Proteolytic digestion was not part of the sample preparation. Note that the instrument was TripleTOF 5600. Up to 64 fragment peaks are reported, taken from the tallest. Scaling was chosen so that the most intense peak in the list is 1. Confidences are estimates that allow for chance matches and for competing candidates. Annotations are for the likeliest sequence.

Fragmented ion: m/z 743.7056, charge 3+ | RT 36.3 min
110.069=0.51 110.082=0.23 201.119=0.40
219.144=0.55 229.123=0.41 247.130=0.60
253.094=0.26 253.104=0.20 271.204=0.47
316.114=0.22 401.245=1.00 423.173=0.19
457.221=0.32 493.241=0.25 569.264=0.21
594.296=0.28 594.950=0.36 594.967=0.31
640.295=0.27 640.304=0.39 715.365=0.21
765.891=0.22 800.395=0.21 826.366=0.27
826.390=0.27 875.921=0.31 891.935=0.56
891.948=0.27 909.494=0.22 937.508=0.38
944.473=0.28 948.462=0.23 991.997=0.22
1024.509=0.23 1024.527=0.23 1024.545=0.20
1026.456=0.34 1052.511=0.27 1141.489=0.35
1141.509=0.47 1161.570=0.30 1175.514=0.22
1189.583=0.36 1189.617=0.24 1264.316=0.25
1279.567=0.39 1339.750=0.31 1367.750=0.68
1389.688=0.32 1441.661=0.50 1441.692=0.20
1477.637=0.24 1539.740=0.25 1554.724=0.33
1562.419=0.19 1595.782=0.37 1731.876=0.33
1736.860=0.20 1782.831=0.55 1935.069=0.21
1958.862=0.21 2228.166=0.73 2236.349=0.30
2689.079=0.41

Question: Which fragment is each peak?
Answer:
- 247.13: y2
- 875.92: y15²⁺
- 944.47: y16²⁺
- 229.12: b2
- 594.30: b5
- 1367.75: b12
- 765.89: b13²⁺
- 1782.83: b15
- 891.94: b15²⁺
- 948.46: b16²⁺
- 992.00: b17²⁺
- 640.30: b11-NH3²⁺
- 201.12: a2
- 110.07: imm H

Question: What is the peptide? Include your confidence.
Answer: DIIHDFQRGLTAYHDISLD (confidence 99%)

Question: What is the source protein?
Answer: Integral membrane protein 2C (ITM2C, Q9NQX7), residues 143 to 161.

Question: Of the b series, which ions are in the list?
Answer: b2, b5, b12, b13, b15, b16 and b17.